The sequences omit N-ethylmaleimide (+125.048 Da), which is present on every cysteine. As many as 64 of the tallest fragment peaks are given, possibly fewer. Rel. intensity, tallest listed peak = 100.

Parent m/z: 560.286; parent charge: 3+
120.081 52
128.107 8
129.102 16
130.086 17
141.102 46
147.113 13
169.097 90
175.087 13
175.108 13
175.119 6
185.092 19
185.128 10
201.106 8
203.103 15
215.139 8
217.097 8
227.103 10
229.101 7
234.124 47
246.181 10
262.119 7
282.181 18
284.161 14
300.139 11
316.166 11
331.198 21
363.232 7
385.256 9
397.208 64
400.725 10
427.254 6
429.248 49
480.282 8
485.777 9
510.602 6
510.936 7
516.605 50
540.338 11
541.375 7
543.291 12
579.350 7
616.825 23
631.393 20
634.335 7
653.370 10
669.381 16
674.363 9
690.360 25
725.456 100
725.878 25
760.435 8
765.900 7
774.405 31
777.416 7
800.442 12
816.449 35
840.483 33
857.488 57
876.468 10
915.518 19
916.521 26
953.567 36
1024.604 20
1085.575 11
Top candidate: MPAFFN[Deamidated]GIFGHKPSK
Probability correct: 99%
Mods: deamidation on N6
Calculated monoisotopic mass: 1677.8337 Da
Intensity explained: 29%
Bonds covered: 10 of 14
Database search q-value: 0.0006
Taxon: Drosophila melanogaster
Neutral mass: 1677.836 Da
Order not shown by the fragments: G7-I8, G10-K12, P13-S14
Interpreted peaks:
120.081 52 imm(F)
128.107 8 ?
129.102 16 y1-H2O
130.086 17 y1-NH3
141.102 46 ?
147.113 13 y1
169.097 90 ?
175.087 13 ?
175.108 13 ?
175.119 6 ?
185.092 19 ?
185.128 10 ?
201.106 8 a2
203.103 15 ?
215.139 8 ?
217.097 8 ?
227.103 10 ?
229.101 7 b2
234.124 47 ?
246.181 10 ?
262.119 7 ?
282.181 18 ?
284.161 14 ?
300.139 11 b3
316.166 11 PAF internal
331.198 21 y3
363.232 7 ?
385.256 9 ?
397.208 64 ?
400.725 10 y7++
427.254 6 ?
429.248 49 ?
480.282 8 ?
485.777 9 y9++
510.602 6 ?
510.936 7 ?
516.605 50 y14+++
540.338 11 ?
541.375 7 ?
543.291 12 y10++
579.350 7 ?
616.825 23 y11++
631.393 20 ?
634.335 7 ?
653.370 10 y6
669.381 16 ?
674.363 9 ?
690.360 25 y12++
725.456 100 ?
725.878 25 y13++
760.435 8 ?
765.900 7 ?
774.405 31 y14++
777.416 7 ?
800.442 12 y7
816.449 35 ?
840.483 33 ?
857.488 57 ?
876.468 10 ?
915.518 19 ?
916.521 26 ?
953.567 36 ?
1024.604 20 ?
1085.575 11 y10

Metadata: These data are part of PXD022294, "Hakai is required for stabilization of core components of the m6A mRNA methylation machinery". Organism of origin: Drosophila melanogaster. The sample: strain: S2R+; material: cells; silac mix: Hakai knockdown (heavy) vs lacZ control knockdown (light), forward. Protease: trypsin. Fragmentation: HCD; instrument: Q Exactive Plus.